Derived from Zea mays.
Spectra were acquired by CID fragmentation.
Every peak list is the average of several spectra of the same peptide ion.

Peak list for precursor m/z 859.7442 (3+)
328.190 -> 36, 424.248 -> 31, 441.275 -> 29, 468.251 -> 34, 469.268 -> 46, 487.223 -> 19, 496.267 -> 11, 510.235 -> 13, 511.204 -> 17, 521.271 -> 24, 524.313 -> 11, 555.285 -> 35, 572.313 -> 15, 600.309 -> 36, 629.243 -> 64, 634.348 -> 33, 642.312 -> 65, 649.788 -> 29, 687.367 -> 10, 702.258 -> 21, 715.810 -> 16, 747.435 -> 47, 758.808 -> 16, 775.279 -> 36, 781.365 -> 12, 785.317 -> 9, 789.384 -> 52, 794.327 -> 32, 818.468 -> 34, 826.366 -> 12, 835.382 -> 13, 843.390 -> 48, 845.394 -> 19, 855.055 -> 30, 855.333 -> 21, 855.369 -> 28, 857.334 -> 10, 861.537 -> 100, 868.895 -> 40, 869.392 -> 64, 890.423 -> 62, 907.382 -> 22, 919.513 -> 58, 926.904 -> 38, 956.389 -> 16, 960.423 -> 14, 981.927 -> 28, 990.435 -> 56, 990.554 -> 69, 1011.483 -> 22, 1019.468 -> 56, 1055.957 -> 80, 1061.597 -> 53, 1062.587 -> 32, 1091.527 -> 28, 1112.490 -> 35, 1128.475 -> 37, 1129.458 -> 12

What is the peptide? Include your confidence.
{"HMC(cam)SLPETTAC(cam)DIAATAIILC(cam)TK": 0.99}

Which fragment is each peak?
521.271 (y4); 634.348 (y5); 747.435 (y6); 818.468 (y7); 919.513 (y8); 990.554 (y9); 1061.597 (y10); 629.243 (b5); 855.333 (b7); 956.389 (b8); 1128.475 (b10); 702.258 (b12 2+); 758.808 (b13 2+); 794.327 (b14 2+); 785.317 (b14-H2O 2+); 1062.587 (y10 13C)